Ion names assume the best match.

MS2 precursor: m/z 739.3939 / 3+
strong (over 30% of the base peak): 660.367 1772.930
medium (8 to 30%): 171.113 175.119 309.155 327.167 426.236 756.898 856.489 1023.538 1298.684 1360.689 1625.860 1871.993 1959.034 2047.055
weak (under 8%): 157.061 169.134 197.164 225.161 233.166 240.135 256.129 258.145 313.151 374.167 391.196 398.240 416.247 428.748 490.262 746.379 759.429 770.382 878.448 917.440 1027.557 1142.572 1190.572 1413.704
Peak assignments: 175.119 -> y(1) +R, 391.196 -> y(3) +SE, 490.262 -> y(4) +V, 660.367 -> y(6) +GI, 759.429 -> y(7) +V, 856.489 -> y(8) +P, 428.748 -> y(8)^2, 1027.557 -> y(10) +GN, 1142.572 -> y(11) +D, 1298.684 -> y(12) +R, 1413.704 -> y(13) +D, 756.898 -> y(14)^2 +V, 1625.860 -> y(15) +I, 1772.930 -> y(16) +F, 1871.993 -> y(17) +V, 1959.034 -> y(18) +S, 1023.538 -> y(19)^2 +S, 171.113 -> b(2) +GI, 258.145 -> b(3) +S, 1360.689 -> b(13), 374.167 -> y(3)-17, 878.448 -> y(16)-17^2, 240.135 -> b(3)-18, 327.167 -> b(4)-18, 426.236 -> b(5)-18
Proposed peptide: GISSVFIVDRDGNPVGIVSER (0.99)
Molecular formula: C96H158N28O32 | Bond coverage: 16 of 20 | Organism: Nitrososphaera viennensis | Measured neutral mass: 2215.160 Da | Residues the ladder does not order: G1-I2, G12-N13, G16-I17, S19-E20

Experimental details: The analysed material came from Nitrososphaera viennensis EN76. Sample conditions: strain: EN76; material: cells; treatment: copper limitation (TETA chelator); time: 13 days; extract: TRIzol protein extract. Proteins were digested with trypsin. Acquisition was done on Q Exactive Plus. Note that fragments of known charge are reported as if singly charged.